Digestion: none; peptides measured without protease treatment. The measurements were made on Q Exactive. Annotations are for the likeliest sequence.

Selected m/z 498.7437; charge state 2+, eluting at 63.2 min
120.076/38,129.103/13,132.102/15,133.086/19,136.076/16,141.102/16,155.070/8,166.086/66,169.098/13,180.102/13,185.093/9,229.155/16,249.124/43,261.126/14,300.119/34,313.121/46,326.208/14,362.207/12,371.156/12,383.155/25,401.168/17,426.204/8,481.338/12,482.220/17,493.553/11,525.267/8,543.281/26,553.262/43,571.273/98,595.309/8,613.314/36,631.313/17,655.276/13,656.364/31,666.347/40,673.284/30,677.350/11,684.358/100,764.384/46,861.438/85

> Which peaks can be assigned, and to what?
a2: 141.102
y1: 166.086
b2: 169.098
internal PS: 185.093
y2-CH4SO: 249.124
internal LM[Oxidation]: 261.126
internal PSD: 300.119
y2: 313.121
y3-CH4SO: 362.207
b4: 371.156
internal PSDT: 401.168
y3: 426.204
a6: 543.281
b6-H2O: 553.262
b6: 571.273
a7: 656.364
b7-H2O: 666.347
y6-CH4SO: 677.350
b7: 684.358
y7-CH4SO: 764.384
y8-CH4SO: 861.438

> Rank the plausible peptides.
APSDTVLM[Oxidation]F
Posterior probability: 99%

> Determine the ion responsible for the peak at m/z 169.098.
m/z 169.098 is assigned as b2, that is, the first 2 residues (AP), charge 1+.

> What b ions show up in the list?
b2, b4, b6 and b7.